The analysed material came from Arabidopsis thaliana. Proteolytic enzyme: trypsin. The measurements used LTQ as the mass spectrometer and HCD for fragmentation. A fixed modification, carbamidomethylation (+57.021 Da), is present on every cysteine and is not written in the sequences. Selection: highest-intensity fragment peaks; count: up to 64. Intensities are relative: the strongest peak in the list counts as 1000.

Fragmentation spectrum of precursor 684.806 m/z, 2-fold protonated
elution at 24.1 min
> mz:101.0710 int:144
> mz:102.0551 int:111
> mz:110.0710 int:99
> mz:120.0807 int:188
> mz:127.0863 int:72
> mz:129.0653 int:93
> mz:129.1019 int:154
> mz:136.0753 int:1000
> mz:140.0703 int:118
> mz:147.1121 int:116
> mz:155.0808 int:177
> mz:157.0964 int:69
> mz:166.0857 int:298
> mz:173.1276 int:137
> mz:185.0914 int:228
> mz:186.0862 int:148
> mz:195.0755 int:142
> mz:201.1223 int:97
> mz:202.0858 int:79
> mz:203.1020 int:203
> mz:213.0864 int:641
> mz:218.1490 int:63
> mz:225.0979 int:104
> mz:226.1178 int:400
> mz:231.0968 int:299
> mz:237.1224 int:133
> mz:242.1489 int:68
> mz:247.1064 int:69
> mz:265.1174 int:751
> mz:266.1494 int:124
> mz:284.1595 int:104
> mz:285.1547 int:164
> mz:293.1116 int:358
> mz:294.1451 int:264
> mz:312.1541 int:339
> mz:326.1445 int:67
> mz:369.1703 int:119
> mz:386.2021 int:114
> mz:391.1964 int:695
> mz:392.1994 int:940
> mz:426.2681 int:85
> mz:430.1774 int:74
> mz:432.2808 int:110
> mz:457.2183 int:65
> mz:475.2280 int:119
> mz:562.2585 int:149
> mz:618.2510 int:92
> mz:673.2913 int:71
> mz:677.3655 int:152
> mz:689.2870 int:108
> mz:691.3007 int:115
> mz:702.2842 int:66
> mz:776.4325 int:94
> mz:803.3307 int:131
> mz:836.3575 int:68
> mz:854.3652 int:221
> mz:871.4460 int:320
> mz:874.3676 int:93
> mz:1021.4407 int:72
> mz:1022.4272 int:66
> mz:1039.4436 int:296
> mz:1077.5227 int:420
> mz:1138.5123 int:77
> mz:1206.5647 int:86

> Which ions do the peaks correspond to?
y1 166.0857 | y2 237.1224 | y4 475.2280 | y5 562.2585 | y6 691.3007 | y7 854.3652 | y9 1039.4436 | y10 1138.5123 | b2 231.0968 | y4-H2O 457.2183 | y6-H2O 673.2913 | y7-H2O 836.3575 | y9-H2O 1021.4407 | b2-H2O 213.0864 | b3-H2O 312.1541 | a1 102.0551 | a2 203.1020 | int VGQ 285.1547 | int SHT 326.1445 | int TVGQ 386.2021 | imm Q 101.0710 | imm H 110.0710 | imm F 120.0807 | imm Y 136.0753

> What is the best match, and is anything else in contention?
ETVGQYESHTAF 0.99